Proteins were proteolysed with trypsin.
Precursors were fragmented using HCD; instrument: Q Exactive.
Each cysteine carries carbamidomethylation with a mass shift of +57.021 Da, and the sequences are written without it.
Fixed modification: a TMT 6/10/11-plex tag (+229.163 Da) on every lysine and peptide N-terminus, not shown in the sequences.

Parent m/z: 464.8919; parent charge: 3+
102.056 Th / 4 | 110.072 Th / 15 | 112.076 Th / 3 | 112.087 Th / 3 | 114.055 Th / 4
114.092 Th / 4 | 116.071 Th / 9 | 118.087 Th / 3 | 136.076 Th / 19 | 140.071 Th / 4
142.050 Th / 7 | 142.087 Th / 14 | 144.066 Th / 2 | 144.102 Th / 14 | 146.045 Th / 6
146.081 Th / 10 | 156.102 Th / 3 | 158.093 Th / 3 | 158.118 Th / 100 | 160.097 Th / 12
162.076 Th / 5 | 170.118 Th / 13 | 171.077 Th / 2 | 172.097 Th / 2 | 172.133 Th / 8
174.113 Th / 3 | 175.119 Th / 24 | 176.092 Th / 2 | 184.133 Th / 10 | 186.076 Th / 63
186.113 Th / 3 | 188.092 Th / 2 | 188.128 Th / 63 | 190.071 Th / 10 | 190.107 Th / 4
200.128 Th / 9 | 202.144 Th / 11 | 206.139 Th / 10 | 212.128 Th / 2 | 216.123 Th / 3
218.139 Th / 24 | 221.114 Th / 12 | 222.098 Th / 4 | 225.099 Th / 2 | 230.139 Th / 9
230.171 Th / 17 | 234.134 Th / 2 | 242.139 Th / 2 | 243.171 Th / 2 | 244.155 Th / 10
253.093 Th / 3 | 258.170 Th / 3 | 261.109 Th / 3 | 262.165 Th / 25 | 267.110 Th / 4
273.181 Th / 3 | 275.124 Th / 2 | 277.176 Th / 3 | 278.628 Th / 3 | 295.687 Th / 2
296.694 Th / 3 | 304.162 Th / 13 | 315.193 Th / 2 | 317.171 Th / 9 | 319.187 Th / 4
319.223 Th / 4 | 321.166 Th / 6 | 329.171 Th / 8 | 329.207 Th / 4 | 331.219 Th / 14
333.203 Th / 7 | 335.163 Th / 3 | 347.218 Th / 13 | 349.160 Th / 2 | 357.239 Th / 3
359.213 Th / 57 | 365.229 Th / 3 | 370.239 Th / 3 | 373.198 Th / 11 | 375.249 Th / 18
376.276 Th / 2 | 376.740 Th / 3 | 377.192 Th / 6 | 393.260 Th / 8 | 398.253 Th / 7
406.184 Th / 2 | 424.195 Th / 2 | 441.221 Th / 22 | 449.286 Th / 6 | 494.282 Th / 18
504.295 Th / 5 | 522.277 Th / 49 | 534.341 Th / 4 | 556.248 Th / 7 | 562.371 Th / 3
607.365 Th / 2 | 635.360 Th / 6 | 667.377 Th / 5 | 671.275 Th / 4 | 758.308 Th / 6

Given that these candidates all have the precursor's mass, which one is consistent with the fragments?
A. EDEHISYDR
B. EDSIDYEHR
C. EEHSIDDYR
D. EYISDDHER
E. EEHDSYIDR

Final answer: D, EYISDDHER.

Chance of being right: 0.99
Peak annotations:
  175.119 y1 +R
  304.162 y2 +E
  441.221 y3 +H
  221.114 y3^2
  556.248 y4 +D
  278.628 y4^2
  671.275 y5 +D
  758.308 y6 +S
  359.213 b1 +E
  522.277 b2 +Y
  635.360 b3 +I
  158.093 y1-NH3
  424.195 y3-NH3
  331.219 a1
  494.282 a2
  607.365 a3
  102.056 E immonium
  110.072 H immonium
  112.087 R-NH3 immonium
  136.076 Y immonium
  230.171 tag ion